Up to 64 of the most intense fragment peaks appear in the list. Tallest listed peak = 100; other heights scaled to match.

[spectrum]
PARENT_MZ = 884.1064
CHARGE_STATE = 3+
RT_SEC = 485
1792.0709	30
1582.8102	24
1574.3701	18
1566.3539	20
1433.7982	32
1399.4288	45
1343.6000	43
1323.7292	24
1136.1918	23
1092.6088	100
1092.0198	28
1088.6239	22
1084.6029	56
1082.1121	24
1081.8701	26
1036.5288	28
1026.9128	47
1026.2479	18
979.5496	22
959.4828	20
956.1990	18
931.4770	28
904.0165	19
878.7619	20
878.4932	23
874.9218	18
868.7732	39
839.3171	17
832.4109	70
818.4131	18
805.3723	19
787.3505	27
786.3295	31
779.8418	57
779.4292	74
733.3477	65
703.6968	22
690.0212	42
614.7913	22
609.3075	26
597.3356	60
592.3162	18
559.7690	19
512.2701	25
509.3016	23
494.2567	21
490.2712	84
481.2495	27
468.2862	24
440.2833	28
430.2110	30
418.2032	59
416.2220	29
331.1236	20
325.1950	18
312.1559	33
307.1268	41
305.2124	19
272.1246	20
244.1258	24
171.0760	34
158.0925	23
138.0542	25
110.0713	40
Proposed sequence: (tmtpro)-YPVDVTITNDC(cam)HVVVTDAGDR
Probability correct: 0.99
Close rivals: none
Modified residues: a TMTpro tag on the N-terminus and carbamidomethylation on C11; Calculated monoisotopic mass: 2649.3029 Da; Error: -2.1 ppm; Explained intensity: 40%; Bond coverage: 11 of 20; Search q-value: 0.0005; Taxon: Homo sapiens; Order not shown by the fragments: P2-D4, T8-N9, C11-H12, V15-D17, A18-R21
Fragment ions: 1092.61 (b7), 779.43 (b4), 832.41 (y8), 733.35 (y7), 418.20 (y4), 779.84 (y14++), 1343.60 (y12), 110.07 (H immonium), 312.16 (PVD internal), 440.28 (a1), 1092.02 (y20++), 931.48 (y9), 512.27 (PVDVT internal), 468.29 (b1), 878.49 (b5), 158.09 (y1-NH3), 614.79 (y11++), 979.55 (b6), 331.12 (TND internal), 959.48 (b14++), 305.21 (intact tag)

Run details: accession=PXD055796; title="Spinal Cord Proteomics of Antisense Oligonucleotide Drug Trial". Origin (species): Homo sapiens. The sample: run type: fraction series; material: spinal cord tissue; extract: high-pH reversed-phase peptide fraction; fraction: 60. Proteins were subjected to digestion with trypsin. Instrument: Orbitrap Astral; fragmentation: HCD.